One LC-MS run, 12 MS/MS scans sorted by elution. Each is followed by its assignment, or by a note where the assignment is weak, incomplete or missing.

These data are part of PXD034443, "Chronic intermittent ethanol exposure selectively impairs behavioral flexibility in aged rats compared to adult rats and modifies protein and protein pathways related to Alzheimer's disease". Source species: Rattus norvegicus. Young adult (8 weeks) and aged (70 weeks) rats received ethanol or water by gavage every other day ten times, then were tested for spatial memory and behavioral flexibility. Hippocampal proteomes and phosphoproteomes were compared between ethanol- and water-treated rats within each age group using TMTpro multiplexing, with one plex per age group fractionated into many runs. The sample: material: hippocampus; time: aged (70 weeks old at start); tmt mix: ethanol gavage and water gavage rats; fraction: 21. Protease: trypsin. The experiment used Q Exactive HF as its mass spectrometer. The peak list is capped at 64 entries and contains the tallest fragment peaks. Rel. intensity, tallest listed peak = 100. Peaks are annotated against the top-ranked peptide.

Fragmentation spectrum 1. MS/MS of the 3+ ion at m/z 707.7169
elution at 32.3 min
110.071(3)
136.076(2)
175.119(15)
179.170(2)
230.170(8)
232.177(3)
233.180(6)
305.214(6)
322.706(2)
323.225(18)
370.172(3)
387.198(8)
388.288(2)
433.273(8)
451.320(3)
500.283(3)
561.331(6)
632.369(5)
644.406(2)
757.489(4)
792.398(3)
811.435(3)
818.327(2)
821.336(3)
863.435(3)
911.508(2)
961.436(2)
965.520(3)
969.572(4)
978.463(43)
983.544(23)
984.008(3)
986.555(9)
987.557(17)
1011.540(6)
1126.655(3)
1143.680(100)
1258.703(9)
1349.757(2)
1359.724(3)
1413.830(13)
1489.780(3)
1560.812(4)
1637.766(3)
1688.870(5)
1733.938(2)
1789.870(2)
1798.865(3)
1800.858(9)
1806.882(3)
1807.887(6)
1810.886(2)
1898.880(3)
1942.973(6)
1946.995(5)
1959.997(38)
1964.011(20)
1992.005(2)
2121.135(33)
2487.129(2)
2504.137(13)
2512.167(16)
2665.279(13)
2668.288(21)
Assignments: y1 +R (175.119), y3 +PD (387.198), y4 +I (500.283), y7 +PNK(+304.21) (1143.680), y8 +D (1258.703), y10 +C(+57.02)A (1489.780), y11 +A (1560.812), y12 +Q (1688.870), b1 +(+304.21)-Q (433.273), b2 +Q (561.331), b3 +A (632.369), b4 +C(+57.02) (792.398), b5 +A (863.435), b6 +D (978.463), b9 2+ +PNK(+304.21) (811.435), y3-NH3 (370.172), y7-NH3 (1126.655), b6-NH3 (961.436), prec (2121.135), internal PNK(+304.21) (644.406), internal PNK(+304.21)I (757.489), internal PNK(+304.21)IPD (969.572), cleaved tag (305.214)
Plausible peptides:
1) (+304.21)-QQAC(+57.02)ADPNK(+304.21)IPDR - 99%
Modifications: a TMTpro tag on the N-terminus, carbamidomethylation on C4 and a TMTpro tag on K9; Measured neutral mass: 2120.129 Da; Order taken from the database: P7-K9, P11-D12

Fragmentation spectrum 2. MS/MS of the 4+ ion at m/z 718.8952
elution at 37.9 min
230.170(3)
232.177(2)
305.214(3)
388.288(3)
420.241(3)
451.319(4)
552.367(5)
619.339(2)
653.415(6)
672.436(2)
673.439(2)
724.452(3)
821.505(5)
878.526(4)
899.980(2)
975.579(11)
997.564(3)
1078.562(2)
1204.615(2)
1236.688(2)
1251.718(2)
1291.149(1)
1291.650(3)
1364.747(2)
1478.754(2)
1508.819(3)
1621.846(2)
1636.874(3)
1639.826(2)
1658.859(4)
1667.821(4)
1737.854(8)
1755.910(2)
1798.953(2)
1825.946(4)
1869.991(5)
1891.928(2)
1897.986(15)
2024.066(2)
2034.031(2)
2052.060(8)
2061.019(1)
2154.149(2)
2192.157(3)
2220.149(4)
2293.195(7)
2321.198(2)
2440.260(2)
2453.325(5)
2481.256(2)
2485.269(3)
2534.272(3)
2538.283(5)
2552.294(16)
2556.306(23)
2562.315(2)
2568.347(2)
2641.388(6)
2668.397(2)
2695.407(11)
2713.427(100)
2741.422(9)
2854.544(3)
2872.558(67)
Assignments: none
Plausible peptides: unknown
Measured neutral mass: 2871.552 Da

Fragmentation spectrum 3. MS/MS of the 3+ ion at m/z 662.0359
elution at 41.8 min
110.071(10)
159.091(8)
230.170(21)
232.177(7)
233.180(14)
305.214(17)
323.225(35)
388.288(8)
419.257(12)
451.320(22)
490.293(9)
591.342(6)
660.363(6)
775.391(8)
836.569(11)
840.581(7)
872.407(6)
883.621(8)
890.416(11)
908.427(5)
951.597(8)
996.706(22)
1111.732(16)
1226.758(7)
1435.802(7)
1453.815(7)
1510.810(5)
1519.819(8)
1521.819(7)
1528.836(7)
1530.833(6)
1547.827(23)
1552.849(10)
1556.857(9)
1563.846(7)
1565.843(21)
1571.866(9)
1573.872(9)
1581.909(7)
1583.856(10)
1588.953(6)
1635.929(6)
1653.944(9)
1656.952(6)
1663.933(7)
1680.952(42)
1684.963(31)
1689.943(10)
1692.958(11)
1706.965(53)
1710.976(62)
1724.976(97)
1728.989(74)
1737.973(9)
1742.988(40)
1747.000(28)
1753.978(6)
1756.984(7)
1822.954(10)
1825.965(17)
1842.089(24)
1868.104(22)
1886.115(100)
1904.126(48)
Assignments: y1 +K(+304.21) (451.320), y2 +K(+304.21) (883.621), y3 +I (996.706), y4 +D (1111.732), y5 +D (1226.758), y8 +ATS(+79.97) (1565.843), b1 +(+304.21)-N (419.257), b2 +A (490.293), b3 +T (591.342), y8-H2O (1547.827), b4-H3PO4 (660.363), b5-H3PO4 (775.391), b6-H3PO4 (890.416), b8-H3PO4 (1435.802), cleaved tag (305.214)
Plausible peptides:
1) (+304.21)-NATS(+79.97)DDIK(+304.21)K(+304.21) - 95%
Modifications: a TMTpro tag on the N-terminus, phosphorylation on S4, a TMTpro tag on K8 and a TMTpro tag on K9; Measured neutral mass: 1983.086 Da; Order taken from the database: none

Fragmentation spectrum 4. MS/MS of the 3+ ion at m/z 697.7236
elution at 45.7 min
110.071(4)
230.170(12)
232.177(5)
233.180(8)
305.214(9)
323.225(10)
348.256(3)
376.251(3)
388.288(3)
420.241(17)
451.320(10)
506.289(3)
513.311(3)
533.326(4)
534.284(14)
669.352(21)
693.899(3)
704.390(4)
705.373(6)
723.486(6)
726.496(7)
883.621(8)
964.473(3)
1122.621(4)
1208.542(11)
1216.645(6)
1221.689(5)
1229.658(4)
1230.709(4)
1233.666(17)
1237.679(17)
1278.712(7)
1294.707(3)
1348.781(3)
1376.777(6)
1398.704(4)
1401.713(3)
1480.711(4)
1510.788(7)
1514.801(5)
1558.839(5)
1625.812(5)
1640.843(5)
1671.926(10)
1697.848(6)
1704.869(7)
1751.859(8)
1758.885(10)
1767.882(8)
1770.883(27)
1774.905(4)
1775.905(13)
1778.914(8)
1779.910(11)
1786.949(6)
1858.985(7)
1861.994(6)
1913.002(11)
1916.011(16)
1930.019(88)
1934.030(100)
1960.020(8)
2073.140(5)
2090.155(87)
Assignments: y1 +K(+304.21) (451.320), y2 +K(+304.21) (883.621), y6 2+ (693.899), y8 +GN(+0.98) (1558.839), y9 +L (1671.926), b1 +(+304.21)-D (420.241), b2 +L (533.326), b4 +GN(+0.98) (705.373), b8 (1208.542), b9 +K(+304.21) (1640.843), cleaved tag (305.214)
Plausible peptides:
1) (+304.21)-DLGN(+0.98)MEENK(+304.21)K(+304.21) - 45%
2) (+304.21)-DLGNMEEN(+0.98)K(+304.21)K(+304.21) - 20%
3) none of these - 35%
Same sequence; the site is what is uncertain.
Measured neutral mass: 2090.149 Da

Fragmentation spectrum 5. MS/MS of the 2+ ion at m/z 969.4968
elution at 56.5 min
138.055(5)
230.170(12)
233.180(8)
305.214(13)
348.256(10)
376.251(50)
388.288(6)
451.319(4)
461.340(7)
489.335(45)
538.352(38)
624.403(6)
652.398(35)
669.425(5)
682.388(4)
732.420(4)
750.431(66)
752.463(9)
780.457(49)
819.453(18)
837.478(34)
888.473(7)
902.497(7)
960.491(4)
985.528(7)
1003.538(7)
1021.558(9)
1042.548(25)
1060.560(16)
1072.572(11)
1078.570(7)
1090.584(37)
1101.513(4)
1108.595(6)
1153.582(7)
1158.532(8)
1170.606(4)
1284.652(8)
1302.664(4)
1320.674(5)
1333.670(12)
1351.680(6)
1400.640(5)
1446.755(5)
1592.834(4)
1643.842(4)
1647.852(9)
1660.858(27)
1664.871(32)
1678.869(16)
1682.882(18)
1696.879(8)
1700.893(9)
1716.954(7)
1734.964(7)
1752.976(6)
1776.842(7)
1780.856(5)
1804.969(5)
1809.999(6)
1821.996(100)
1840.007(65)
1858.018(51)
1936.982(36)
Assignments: y2 +K(+304.21)S (538.352), y4 +PD (750.431), y7 +PSS(+79.97) (1101.513), y8 +G (1158.532), b1 +(+304.21)-A (376.251), b2 +I (489.335), b3 +Y (652.398), b4 +Q (780.457), b5 +G (837.478), b7 +PS (1021.558), b10 +S(+79.97)PD (1400.640), y4-H2O (732.420), y8-H3PO4 (1060.560), y10-H3PO4 (1351.680), b8-H3PO4 (1090.584), b10-H3PO4 (1302.664), b11-H3PO4 (1734.964), a1 (348.256), a2 (461.340), a3 (624.403), a4 (752.463), prec-H2O 2+ (960.491), cleaved tag (305.214)
Plausible peptides:
1) (+304.21)-AIYQGPSS(+79.97)PDK(+304.21)S - 99%
Modifications: a TMTpro tag on the N-terminus, phosphorylation on S8 and a TMTpro tag on K11; Measured neutral mass: 1936.979 Da; Order taken from the database: P6-S7, P9-D10, K11-S12

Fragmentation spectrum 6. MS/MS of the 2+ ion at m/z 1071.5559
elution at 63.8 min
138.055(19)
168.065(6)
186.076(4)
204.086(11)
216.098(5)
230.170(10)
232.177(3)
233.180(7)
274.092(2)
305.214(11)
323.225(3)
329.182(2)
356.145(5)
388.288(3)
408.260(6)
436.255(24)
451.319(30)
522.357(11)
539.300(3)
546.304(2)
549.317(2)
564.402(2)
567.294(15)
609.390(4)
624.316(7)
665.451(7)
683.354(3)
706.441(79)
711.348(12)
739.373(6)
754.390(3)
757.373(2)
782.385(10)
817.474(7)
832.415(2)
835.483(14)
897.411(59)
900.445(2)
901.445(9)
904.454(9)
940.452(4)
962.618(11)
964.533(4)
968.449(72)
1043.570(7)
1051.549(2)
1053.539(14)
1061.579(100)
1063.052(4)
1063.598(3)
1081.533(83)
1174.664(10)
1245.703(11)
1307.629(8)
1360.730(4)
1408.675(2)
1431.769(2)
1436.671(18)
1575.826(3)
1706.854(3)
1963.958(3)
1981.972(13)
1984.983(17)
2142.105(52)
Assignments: y1 +K(+304.21) (451.319), y2 +A (522.357), y3 +S (609.390), y4 +P (706.441), y5 +E (835.483), y6 +E (964.533), y7 +P (1061.579), y8 +L (1174.664), y9 +A (1245.703), y10 +D (1360.730), y11 +A (1431.769), y13 +GS (1575.826), y14 +M (1706.854), b1 +(+304.21)-M (436.255), b2 +M (567.294), b3 +G (624.316), b4 +S (711.348), b5 +A (782.385), b6 +D (897.411), b7 +A (968.449), b8 +L (1081.533), b10 +PE (1307.629), b11 +E (1436.671), y5-H2O (817.474), y7-H2O (1043.570), a1 (408.260), a2 (539.300), a4 (683.354), a5 (754.390), a7 (940.452), a8 (1053.539), a11 (1408.675), prec-NH3 2+ (1063.052), prec (2142.105), internal GSA (216.098), internal PEE (356.145), cleaved tag (305.214)
Plausible peptides:
1) (+304.21)-MMGSADALPEEPSAK(+304.21) - 99%
Modifications: a TMTpro tag on the N-terminus and a TMTpro tag on K15; Measured neutral mass: 2141.097 Da; Order taken from the database: none

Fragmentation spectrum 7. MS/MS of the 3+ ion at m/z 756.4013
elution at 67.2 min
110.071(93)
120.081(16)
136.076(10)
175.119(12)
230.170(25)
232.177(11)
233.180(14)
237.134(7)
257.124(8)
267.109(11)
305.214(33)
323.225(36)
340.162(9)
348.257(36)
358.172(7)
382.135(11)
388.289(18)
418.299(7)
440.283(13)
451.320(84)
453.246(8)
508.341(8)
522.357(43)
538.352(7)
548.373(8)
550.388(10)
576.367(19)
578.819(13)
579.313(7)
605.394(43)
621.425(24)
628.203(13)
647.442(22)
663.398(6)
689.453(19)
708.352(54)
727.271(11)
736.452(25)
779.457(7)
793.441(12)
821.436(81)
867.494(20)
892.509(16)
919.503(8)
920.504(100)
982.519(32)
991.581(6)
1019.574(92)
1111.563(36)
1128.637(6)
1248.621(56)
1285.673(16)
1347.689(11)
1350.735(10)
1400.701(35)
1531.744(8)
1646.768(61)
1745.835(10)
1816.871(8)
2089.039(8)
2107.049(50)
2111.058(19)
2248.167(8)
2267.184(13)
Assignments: y1 +K(+304.21) (451.320), y2 +A (522.357), y3 +V (621.425), y4 +D (736.452), y5 +M (867.494), y6 +D (982.519), y7 +E (1111.563), y8 +H (1248.621), y9 +V (1347.689), b2 +(+304.21)-Q(-17.03)Y (579.313), b3 +E (708.352), b4 +L (821.436), b5 +V (920.504), b6 +V (1019.574), b7 2+ +H (578.819), b8 +E (1285.673), b9 +D (1400.701), b10 +M (1531.744), b11 +D (1646.768), b12 +V (1745.835), b13 +A (1816.871), a4 (793.441), a5 (892.509), a6 (991.581), prec (2267.184), internal VH (237.134), internal HE (267.109), internal HED (382.135), imm(H) (110.071), imm(Y) (136.076), cleaved tag (305.214)
Plausible peptides:
1) (+304.21)-Q(-17.03)YELVVHEDMDVAK(+304.21) - 75%
2) none of these - 25%
Measured neutral mass: 2266.182 Da

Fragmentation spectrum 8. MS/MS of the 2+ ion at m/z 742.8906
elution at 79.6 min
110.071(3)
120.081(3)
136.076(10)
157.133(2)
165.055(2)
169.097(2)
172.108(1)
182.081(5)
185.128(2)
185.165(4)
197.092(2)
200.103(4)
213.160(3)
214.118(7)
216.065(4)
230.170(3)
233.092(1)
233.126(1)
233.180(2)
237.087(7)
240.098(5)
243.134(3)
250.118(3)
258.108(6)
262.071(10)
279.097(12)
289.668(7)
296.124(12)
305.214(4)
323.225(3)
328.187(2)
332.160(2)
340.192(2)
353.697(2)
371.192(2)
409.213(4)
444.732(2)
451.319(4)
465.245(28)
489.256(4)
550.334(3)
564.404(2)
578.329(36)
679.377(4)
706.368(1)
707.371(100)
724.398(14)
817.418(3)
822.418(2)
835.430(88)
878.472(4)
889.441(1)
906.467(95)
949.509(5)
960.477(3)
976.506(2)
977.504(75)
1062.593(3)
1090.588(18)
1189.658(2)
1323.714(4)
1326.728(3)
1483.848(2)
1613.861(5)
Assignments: y1 +Y (182.081), y2 +N (296.124), b1 +(+304.21)-C(+57.02) (465.245), b2 +L (578.329), b3 +E (707.371), b4 +Q (835.430), b5 +A (906.467), b6 +A (977.504), b7 +L (1090.588), b8 +V (1189.658), y2-NH3 (279.097), b4-H2O (817.418), b5-NH3 (889.441), b6-NH3 (960.477), a2 (550.334), a3 (679.377), a5 (878.472), a6 (949.509), a7 (1062.593), internal AL-CO (157.133), internal QA-CO (172.108), internal AL (185.128), internal LV-CO (185.165), internal QA (200.103), internal LV (213.160), internal VN (214.118), internal EQ-H2O (240.098), internal LE (243.134), internal EQ (258.108), internal LEQ (371.192), imm(Y) (136.076), cleaved tag (305.214)
Plausible peptides:
1) (+304.21)-C(+57.02)LEQAALVNY - 99%
Modifications: a TMTpro tag on the N-terminus and carbamidomethylation on C1; Measured neutral mass: 1483.767 Da; Order taken from the database: none

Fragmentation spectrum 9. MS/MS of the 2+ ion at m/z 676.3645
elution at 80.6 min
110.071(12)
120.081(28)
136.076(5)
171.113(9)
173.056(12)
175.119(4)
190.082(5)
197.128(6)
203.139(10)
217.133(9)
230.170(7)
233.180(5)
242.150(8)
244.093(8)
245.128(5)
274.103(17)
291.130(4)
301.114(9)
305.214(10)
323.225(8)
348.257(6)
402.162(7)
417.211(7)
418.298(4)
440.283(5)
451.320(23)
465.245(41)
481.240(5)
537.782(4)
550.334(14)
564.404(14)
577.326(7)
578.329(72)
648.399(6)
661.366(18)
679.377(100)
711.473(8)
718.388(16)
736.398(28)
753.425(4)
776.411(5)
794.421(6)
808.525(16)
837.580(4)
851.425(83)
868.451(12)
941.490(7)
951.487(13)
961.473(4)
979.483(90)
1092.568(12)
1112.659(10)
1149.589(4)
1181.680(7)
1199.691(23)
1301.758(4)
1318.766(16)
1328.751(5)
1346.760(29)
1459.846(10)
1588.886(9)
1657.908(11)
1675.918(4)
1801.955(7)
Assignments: y2 +AL (203.139), b1 +(+304.21)-C(+57.02) (465.245), b2 +I (578.329), b3 +T (679.377), b4 +G (736.398), b5 +D (851.425), b6 +Q (979.483), b7 +L (1092.568), b8 +G (1149.589), y3-H2O (242.150), b3-H2O (661.366), b4-H2O (718.388), b6-H2O (961.473), a2 (550.334), a6 (951.487), internal LG (171.113), internal GD (173.056), internal DQ (244.093), internal TGD (274.103), internal GDQ (301.114), internal TGDQ (402.162), cleaved tag (305.214)
Plausible peptides:
1) (+304.21)-C(+57.02)ITGDQLGAL - 99%
Modifications: a TMTpro tag on the N-terminus and carbamidomethylation on C1; Measured neutral mass: 1350.714 Da; Order taken from the database: A9-L10

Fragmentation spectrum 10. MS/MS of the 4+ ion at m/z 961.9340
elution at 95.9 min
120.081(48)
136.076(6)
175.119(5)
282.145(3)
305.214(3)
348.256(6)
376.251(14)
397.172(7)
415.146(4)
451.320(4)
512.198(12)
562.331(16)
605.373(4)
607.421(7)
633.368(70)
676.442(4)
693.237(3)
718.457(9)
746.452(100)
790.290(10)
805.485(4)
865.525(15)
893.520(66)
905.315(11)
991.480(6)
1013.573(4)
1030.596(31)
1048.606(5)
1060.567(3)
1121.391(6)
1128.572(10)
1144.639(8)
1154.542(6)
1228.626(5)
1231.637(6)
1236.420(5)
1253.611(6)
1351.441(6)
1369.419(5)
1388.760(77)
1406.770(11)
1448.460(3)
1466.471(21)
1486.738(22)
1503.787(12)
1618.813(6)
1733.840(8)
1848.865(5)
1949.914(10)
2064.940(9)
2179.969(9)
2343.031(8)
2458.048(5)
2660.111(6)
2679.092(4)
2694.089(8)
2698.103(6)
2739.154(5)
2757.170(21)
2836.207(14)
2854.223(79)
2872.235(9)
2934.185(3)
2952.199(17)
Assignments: y1 +R (175.119), y2 +K(+304.21) (607.421), y6 (1128.572), y9 +PFN (1486.738), y22 (2952.199), b1 +(+304.21)-A (376.251), b2 +W (562.331), b3 +A (633.368), b4 +L (746.452), b5 +F (893.520), y3-H3PO4 (676.442), y4-H3PO4 (805.485), y6-H3PO4 (1030.596), y7-H3PO4 (1144.639), y9-H3PO4 (1388.760), y10-H3PO4 (1503.787), y11-H3PO4 (1618.813), y12-H3PO4 (1733.840), y13-H3PO4 (1848.865), y14-H3PO4 (1949.914), y15-H3PO4 (2064.940), y16-H3PO4 (2179.969), y17-H3PO4 (2343.031), y18-H3PO4 (2458.048), y20-H3PO4 (2660.111), y21-H3PO4 (2757.170), y22-H3PO4 (2854.223), y22-H2O (2934.185), a1 (348.256), a3 (605.373), a4 (718.457), a5 (865.525), internal PPS (282.145), internal PPSD (397.172), internal PSDD (415.146), internal PPSDD (512.198), internal PSDDYD (693.237), imm(F) (120.081), imm(Y) (136.076), cleaved tag (305.214)
Plausible peptides:
1) (+304.21)-AWALFPPSDDYDDTDDDDPFNPQES(+79.97)K(+304.21)R - 99%
Modifications: a TMTpro tag on the N-terminus, phosphorylation on S25 and a TMTpro tag on K26; Measured neutral mass: 3843.707 Da; Order taken from the database: P6-D18, P19-N21, P22-S25

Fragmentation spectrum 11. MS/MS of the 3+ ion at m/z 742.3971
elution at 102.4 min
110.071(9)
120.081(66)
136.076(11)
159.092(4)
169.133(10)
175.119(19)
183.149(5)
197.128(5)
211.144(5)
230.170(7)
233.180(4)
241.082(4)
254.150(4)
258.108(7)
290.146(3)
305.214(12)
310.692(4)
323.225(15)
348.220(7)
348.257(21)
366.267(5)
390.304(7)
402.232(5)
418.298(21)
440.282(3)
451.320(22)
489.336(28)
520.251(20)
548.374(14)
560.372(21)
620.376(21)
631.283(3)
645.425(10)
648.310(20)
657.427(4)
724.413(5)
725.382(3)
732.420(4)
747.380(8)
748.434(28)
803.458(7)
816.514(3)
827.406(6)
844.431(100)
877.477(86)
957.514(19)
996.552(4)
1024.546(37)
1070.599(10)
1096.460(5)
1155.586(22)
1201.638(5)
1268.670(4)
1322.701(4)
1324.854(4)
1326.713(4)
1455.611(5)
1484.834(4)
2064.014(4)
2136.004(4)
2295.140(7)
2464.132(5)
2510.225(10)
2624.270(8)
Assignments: y1 +R (175.119), y4 +ES(-18.01)F (520.251), y6 +GA (648.310), y7 +V (747.380), y8 +P (844.431), y9 +L (957.514), y10 +I (1070.599), y11 +M (1201.638), b1 +(+304.21)-L (418.298), b2 +A (489.336), b3 +M (620.376), b4 +Q (748.434), b5 +E (877.477), b6 +F (1024.546), b7 +M (1155.586), b8 +I (1268.670), y6-NH3 (631.283), y8-NH3 (827.406), a1 (390.304), a6 (996.552), internal PV-CO (169.133), internal LP-CO (183.149), internal PV (197.128), internal LP (211.144), internal PVG (254.150), internal QE (258.108), imm(F) (120.081), cleaved tag (305.214)
Plausible peptides:
1) (+304.21)-LAMQEFMILPVGAES(-18.01)FR - 50%
2) (+304.21)-LAMQEFMILPVGAE(-18.01)SFR - 35%
Same sequence; the site is what is uncertain.
Measured neutral mass: 2224.169 Da

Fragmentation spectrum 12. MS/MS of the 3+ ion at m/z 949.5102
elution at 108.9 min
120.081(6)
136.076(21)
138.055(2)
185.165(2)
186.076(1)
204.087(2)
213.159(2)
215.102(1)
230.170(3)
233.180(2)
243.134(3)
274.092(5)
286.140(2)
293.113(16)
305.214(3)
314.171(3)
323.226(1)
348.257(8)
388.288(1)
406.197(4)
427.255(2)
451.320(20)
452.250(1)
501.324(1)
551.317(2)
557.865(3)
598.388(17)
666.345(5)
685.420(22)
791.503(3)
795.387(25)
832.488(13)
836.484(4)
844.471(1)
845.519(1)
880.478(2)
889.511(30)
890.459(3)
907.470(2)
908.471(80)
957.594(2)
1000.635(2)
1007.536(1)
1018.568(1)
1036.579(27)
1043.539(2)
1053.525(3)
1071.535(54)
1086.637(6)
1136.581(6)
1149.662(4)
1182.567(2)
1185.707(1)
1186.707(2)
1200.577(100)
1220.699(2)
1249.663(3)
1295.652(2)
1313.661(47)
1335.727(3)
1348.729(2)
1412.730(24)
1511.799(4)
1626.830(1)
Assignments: y1 +K(+304.21) (451.320), y2 +F (598.388), y3 +S (685.420), y4 +F (832.488), y5 +G (889.511), y6 +F (1036.579), y7 +I (1149.662), y8 +A (1220.699), y9 +D (1335.727), b1 +(+304.21)-M(+15.99) (452.250), b2 +V (551.317), b3 +D (666.345), b4 +E (795.387), b5 +L (908.471), b6 +Y (1071.535), b7 +E (1200.577), b8 +L (1313.661), b9 +V (1412.730), b10 +V (1511.799), b11 +D (1626.830), y6-H2O (1018.568), b5-CH4SO (844.471), b5-H2O (890.459), b6-CH4SO (1007.536), b6-H2O (1053.525), b7-CH4SO (1136.581), b7-H2O (1182.567), b8-CH4SO (1249.663), b8-H2O (1295.652), b9-CH4SO (1348.729), a5 (880.478), a6 (1043.539), internal LV-CO (185.165), internal LV (213.159), internal VD (215.102), internal EL (243.134), internal VDA (286.140), internal YE (293.113), internal VVD (314.171), internal ELY (406.197), internal LVVD (427.255), imm(F) (120.081), imm(Y) (136.076), cleaved tag (305.214)
Plausible peptides:
1) (+304.21)-M(+15.99)VDELYELVVDAIFGFSFK(+304.21) - 99%
Modifications: a TMTpro tag on the N-terminus, oxidation on M1 and a TMTpro tag on K19; Measured neutral mass: 2845.509 Da; Order taken from the database: none